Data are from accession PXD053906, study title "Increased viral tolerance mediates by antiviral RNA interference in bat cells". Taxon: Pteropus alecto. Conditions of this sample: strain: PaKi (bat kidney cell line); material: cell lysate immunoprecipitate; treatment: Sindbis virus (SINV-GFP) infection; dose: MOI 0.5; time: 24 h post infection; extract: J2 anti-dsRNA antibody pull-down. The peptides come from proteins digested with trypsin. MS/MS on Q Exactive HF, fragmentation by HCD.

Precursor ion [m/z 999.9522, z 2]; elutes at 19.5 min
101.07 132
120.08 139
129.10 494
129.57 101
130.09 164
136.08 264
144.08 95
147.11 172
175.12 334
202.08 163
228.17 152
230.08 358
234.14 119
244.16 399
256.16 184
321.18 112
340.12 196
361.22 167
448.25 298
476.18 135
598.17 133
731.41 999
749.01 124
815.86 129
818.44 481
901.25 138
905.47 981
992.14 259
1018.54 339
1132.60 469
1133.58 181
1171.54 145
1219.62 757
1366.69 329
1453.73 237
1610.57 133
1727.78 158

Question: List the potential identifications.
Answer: NDNSDSFSNLSSPSVSSVR - 99%

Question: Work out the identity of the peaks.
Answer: imm. F = 120.08 | y1 = 175.12 | a2 = 202.08 | b2 = 230.08 | y3 = 361.22 | y4 = 448.25 | y7 = 731.41 | y8 = 818.44 | y9 = 905.47 | y10 = 1018.54 | y11 = 1132.60 | y12 = 1219.62 | y13 = 1366.69 | y14 = 1453.73

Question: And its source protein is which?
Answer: Interferon-induced, double-stranded RNA-activated protein kinase (PKR, R9RIQ6), residues 214 to 232.

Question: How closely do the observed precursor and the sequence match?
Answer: theoretical_mz=999.9536; error=-1.4 ppm.

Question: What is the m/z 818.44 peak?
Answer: The peak at m/z 818.44 is y8: the last 8 residues (SPSVSSVR), charge 1+.